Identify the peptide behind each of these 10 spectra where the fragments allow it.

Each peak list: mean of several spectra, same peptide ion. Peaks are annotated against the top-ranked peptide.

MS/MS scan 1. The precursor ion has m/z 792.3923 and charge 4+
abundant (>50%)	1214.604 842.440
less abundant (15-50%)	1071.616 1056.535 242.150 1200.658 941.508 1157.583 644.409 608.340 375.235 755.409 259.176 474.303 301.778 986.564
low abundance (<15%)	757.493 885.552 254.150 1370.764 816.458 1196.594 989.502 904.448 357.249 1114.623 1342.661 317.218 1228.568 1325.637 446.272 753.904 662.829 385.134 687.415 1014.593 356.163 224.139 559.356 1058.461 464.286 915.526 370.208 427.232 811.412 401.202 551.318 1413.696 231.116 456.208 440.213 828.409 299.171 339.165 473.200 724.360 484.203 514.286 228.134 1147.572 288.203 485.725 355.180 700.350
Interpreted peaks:
288.203  y2 +LR
375.235  y3 +S
446.272  y4 +A
559.356  y5 +L
687.415  y6 +Q
816.458  y7 +E
915.526  y8 +V
986.564  y9 +A
1114.623  y10 +Q
753.904  y14++
811.412  y15++ +D
904.448  y17++ +GE
989.502  y19++ +GL
356.163  b3-H2O
1058.461  b9-H2O
1228.568  b11-H2O
228.134  internal-GLG
299.171  internal-QAV
Best match: Q[Deamidated]IMVYTHDSIGLGEDGPTHQAVEQLASLR
Probability: 0.90
Mods: deamidation on Q1
Backbone bonds with an ion: 13 of 28

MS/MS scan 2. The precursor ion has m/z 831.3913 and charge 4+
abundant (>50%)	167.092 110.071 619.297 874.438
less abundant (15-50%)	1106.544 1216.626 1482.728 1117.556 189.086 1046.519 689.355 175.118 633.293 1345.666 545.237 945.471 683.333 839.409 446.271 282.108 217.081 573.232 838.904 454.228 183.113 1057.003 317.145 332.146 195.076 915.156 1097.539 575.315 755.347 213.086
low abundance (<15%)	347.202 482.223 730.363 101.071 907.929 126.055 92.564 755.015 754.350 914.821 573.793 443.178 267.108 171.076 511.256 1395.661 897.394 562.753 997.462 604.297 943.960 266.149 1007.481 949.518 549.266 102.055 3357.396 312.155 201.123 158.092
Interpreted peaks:
175.118  y1 +R
347.202  y3 +AT
446.271  y4 +V
575.315  y5 +E
689.355  y6 +N
874.438  y8 +GQ
945.471  y9 +A
1046.519  y10 +T
1117.556  y11 +A
1216.626  y12 +V
1345.666  y13 +E
1482.728  y14 +H
158.092  y1-NH3
101.071  Q immonium
102.055  E immonium
110.071  H immonium
Best match: M[Oxidation]CLVM[Oxidation]EQMGLVVEAHHHEVATAGQNEVATR
Probability: 0.40
Not ruled out: M[Oxidation]CLVMEQM[Oxidation]GLVVEAHHHEVATAGQNEVATR (0.25); MCLVM[Oxidation]EQM[Oxidation]GLVVEAHHHEVATAGQNEVATR (0.20); something unlisted (0.15)

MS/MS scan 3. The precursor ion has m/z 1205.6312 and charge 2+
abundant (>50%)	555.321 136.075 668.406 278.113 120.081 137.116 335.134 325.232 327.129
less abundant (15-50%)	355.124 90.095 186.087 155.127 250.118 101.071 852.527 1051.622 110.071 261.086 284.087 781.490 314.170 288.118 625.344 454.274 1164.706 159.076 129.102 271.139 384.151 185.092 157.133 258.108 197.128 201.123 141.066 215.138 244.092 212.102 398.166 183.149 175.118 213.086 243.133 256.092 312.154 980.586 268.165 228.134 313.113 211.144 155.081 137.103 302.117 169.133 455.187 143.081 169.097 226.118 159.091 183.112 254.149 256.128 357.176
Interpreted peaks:
155.127  y1 +K[Label:13C(6)15N(2)]
325.232  y3 +GL
454.274  y4 +E
555.321  y5 +T
668.406  y6 +I
781.490  y7 +I
852.527  y8 +A
980.586  y9 +Q
1051.622  y10 +A
1164.706  y11 +L
186.087  b2 +AN
137.116  y1-H2O
284.087  b3-NH3
355.124  b4-NH3
244.092  internal-AGD
258.108  internal-DAA
271.139  internal-AQA
288.118  internal-TEG
101.071  Q immonium
Best match: ANDAAGDGTTTATVLAQAIITEGLK[Label:13C(6)15N(2)]
Probability: 0.90
Mods: a heavy SILAC label on K25
Backbone bonds with an ion: 11 of 24

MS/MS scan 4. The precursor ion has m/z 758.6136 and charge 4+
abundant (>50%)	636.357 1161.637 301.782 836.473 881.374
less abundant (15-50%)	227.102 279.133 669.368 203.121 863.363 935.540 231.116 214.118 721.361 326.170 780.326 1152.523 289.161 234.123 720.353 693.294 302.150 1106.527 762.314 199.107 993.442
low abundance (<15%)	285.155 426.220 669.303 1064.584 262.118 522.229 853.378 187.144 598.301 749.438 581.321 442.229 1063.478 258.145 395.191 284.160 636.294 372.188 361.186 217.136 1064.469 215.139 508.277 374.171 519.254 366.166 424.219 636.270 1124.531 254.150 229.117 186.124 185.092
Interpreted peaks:
289.161  y3 +GGR
426.220  y4 +H
636.357  y6 +PL
749.438  y7 +L
836.473  y8 +S
935.540  y9 +V
1064.584  y10 +E
1161.637  y11 +P
581.321  y11++
598.301  b4
258.145  internal-SAV
285.155  internal-AVN
326.170  internal-PEV
361.186  internal-VNF
372.188  internal-SAVN
374.171  internal-FPE
Best match: LIKY[Phospho]SDNGST[Phospho]LSAVNFPEVSLPLHGGR
Probability: 0.20
Not ruled out: LIKY[Phospho]SDNGSTLS[Phospho]AVNFPEVSLPLHGGR (0.15); LIKY[Phospho]S[Phospho]DNGSTLSAVNFPEVSLPLHGGR (0.15); LIKY[Phospho]SDNGS[Phospho]TLSAVNFPEVSLPLHGGR (0.15); something unlisted (0.35)

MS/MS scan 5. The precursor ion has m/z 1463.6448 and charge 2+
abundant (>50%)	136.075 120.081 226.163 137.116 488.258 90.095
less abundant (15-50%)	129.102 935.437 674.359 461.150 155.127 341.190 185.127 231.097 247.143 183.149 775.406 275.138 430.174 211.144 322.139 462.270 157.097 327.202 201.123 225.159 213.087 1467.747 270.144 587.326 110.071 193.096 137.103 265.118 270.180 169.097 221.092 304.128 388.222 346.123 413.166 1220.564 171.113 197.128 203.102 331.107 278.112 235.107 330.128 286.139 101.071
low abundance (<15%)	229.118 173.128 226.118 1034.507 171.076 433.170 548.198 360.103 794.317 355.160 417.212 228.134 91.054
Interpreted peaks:
157.097  b2 +GV
270.180  b3 +L
327.202  b4 +G
201.123  y2-H2O
129.102  a2
120.081  F immonium
136.075  Y immonium
Best match: GVLGYTEDDVVSTDF[Deamidated]NGEVC[Carbamidomethyl]TSVFDAK[Deamidated]
Probability: 0.60
Not ruled out: something unlisted (0.40)

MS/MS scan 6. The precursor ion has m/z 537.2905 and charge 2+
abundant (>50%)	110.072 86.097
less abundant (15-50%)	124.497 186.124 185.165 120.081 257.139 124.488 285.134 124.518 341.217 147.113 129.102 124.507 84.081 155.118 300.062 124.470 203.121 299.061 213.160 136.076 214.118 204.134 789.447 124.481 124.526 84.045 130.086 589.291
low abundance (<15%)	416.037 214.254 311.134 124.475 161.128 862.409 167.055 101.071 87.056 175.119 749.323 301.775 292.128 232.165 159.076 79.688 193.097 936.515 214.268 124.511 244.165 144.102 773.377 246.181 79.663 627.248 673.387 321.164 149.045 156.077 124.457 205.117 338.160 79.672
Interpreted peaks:
147.113  y1 +K
789.447  y8
936.515  y9 +F
285.134  b2 +HF
129.102  y1-H2O
130.086  y1-NH3
338.160  b3-H2O
257.139  a2
84.081  K-NH3 immonium
86.097  L/I immonium
110.072  H immonium
120.081  F immonium
Best match: HFAALSTN[Methyl]AK
Probability: 0.90
Mods: methylation on N8
Backbone bonds with an ion: 3 of 9

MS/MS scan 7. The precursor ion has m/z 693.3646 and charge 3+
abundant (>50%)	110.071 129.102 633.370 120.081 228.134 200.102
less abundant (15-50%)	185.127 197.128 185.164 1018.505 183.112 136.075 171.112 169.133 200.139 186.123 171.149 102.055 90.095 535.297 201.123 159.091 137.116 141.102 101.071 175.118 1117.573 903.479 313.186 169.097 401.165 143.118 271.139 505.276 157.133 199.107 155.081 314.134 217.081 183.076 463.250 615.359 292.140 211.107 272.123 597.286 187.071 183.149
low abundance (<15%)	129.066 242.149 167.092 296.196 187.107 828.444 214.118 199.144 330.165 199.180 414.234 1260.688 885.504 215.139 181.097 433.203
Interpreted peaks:
185.127  y1 +R[Label:13C(6)15N(4)]
903.479  y7
1018.505  y8 +D
1117.573  y9 +V
228.134  b2 +IN
211.107  b2-NH3
200.139  a2
292.140  internal-PGH
314.134  internal-DTP
330.165  internal-IDT
102.055  E immonium
110.071  H immonium
120.081  F immonium
Best match: INIIDTPGHVDFTIEVER[Label:13C(6)15N(4)]
Probability: 0.90
Mods: a heavy SILAC label on R18
Backbone bonds with an ion: 5 of 17

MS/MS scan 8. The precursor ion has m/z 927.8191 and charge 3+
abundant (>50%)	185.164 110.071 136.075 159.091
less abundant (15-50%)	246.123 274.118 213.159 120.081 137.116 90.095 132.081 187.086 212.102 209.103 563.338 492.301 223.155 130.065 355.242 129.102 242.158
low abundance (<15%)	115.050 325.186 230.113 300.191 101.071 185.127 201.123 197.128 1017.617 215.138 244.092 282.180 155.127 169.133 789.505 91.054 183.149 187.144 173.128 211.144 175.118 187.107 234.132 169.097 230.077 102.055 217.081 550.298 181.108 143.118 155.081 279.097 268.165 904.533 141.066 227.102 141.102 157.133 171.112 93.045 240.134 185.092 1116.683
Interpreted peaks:
155.127  y1 +K[Label:13C(6)15N(2)]
242.158  y2 +S
355.242  y3 +I
492.301  y4 +H
563.338  y5 +A
789.505  y7 +LI
904.533  y8 +D
1017.617  y9 +L
1116.683  y10 +V
213.159  b2 +LV
300.191  b3 +S
137.116  y1-H2O
185.164  a2
157.133  internal-IA-CO
169.097  internal-VS-H2O
173.128  internal-IS-CO
181.108  internal-AH-CO
185.127  internal-IA
187.107  internal-VS
201.123  internal-IS
209.103  internal-AH
230.077  internal-DN
244.092  internal-NE
246.123  internal-SW-CO
274.118  internal-SW
279.097  internal-YD
102.055  E immonium
110.071  H immonium
136.075  Y immonium
159.091  W immonium
Best match: LVSWYDNETGYSNK[Label:13C(6)15N(2)]VLDLIAHISK[Label:13C(6)15N(2)]
Probability: 0.90
Mods: a heavy SILAC label on K14 and a heavy SILAC label on K24
Backbone bonds with an ion: 11 of 23

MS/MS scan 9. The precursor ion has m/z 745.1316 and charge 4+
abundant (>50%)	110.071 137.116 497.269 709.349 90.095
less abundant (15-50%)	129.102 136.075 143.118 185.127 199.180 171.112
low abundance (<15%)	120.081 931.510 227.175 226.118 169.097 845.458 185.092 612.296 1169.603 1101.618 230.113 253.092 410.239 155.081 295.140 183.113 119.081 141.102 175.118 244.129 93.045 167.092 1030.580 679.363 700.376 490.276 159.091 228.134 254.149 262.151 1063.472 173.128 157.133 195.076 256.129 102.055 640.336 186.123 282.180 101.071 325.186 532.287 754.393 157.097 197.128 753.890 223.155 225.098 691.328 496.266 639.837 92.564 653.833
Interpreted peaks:
227.175  b2 +IL
753.890  b14-H2O++
199.180  a2
110.071  H immonium
754.393  b14-H2O++ M+1
Best match: ILAM[Carbamidomethyl]LGDSVTTDHISPAGSIK[Carbamidomethyl]PDSPAGR[Carbamidomethyl]
Probability: 0.15
Not ruled out: ILAM[Carbamidomethyl]LGDSVTTDH[Carbamidomethyl]ISPAGSIKPDSPAGR[Carbamidomethyl] (0.15); ILAMLGDSVTTDH[Carbamidomethyl]ISPAGSIK[Carbamidomethyl]PDSPAGR[Carbamidomethyl] (0.10); something unlisted (0.60)

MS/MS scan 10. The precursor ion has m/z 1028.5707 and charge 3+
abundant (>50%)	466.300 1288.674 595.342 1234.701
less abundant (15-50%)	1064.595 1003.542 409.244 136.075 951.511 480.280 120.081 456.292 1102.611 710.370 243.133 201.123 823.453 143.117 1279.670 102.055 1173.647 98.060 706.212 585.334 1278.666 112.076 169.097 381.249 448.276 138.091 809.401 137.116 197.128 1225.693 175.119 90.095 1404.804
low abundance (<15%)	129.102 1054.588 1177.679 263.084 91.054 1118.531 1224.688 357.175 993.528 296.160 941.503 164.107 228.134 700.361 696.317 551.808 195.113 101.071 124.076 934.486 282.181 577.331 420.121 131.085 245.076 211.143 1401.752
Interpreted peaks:
466.300  y4
595.342  y5 +E
710.370  y6 +D
823.453  y7 +I
951.511  y8 +Q
1064.595  y9 +I
1177.679  y10 +I
1234.701  y11 +G
1404.804  y13 +GI
577.331  y5-H2O
934.486  y8-NH3
296.160  b3-NH3
409.244  b4-NH3
480.280  b5-NH3
993.528  b9-NH3
1278.666  b12-NH3
101.071  a1
228.134  internal-GIG
282.181  internal-PAL
357.175  internal-QID
102.055  E immonium
1279.670  b12-NH3 M+1
Best match: QIALALRDEVADLEAAGIGIIQIDEPALR[Label:13C(6)15N(4)]
Probability: 0.90
Mods: a heavy SILAC label on R29
Backbone bonds with an ion: 9 of 28

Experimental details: The biological material was derived from Escherichia coli. The method of fragmentation was HCD.